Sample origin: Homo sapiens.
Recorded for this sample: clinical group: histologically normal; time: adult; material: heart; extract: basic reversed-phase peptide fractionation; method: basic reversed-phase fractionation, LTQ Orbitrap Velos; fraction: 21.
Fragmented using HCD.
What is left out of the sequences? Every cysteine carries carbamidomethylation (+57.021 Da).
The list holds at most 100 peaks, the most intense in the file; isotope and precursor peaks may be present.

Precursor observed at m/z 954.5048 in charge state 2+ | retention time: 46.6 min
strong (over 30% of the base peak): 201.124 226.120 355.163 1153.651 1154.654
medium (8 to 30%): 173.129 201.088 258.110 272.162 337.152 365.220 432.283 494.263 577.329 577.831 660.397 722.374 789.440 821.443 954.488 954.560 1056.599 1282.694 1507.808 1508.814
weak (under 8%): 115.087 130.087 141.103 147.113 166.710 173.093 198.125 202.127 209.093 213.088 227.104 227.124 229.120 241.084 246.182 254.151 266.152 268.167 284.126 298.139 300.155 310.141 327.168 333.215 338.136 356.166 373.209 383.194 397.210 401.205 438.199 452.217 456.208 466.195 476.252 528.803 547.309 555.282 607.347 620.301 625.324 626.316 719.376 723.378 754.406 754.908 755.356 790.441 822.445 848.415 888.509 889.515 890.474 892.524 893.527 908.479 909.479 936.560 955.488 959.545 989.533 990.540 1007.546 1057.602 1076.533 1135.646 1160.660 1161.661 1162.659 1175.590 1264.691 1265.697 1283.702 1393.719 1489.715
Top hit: TVAEPQEPPAVELDVSVK, 99%
Chemical formula: C84H138N20O30
Matched intensity: 79%
Protein's organism: Homo sapiens
Measured neutral mass: 1906.995 Da
Fragment ions:
y1	147.113
y2	246.182
y3	333.215
y4	432.283
y5	547.309
y6	660.397
y7	789.440
y8	888.509
y9	959.545
y10	1056.599
y10^2	528.803
y11	1153.651
y11^2	577.329
y12	1282.694
y14	1507.808
y14^2	754.406
b2	201.124
b3	272.162
b4	401.205
b6	626.316
b7	755.356
y1-NH3	130.087
y11-H2O	1135.646
y12-H2O	1264.691
y13-NH3	1393.719
b3-H2O	254.151
b4-H2O	383.194
a2	173.129
a4	373.209
int. AE-CO	173.093
int. PQ-CO	198.125
int. AE	201.088
int. EP-H2O	209.093
int. PQ	226.120
int. EP	227.104
int. VE	229.120
int. QE	258.110
int. PPA	266.152
int. PAV	268.167
int. AEP	298.139
int. VAE	300.155
int. EPQ-H2O	337.152
int. EPQ	355.163
int. PPAV	365.220
int. VAEP	397.210
int. PQEP	452.217
int. PPAVE	494.263
int. PPAVEL	607.347
int. PAVELD	625.324
b2 isotope	202.127
int. PQ isotope	227.124
int. EPQ isotope	356.166
y11^2 isotope	577.831
y14^2 isotope	754.908
y7 isotope	790.441
y8 isotope	889.515
y10 isotope	1057.602
y11 isotope	1154.654
y12-H2O isotope	1265.697
y12 isotope	1283.702
y14 isotope	1508.814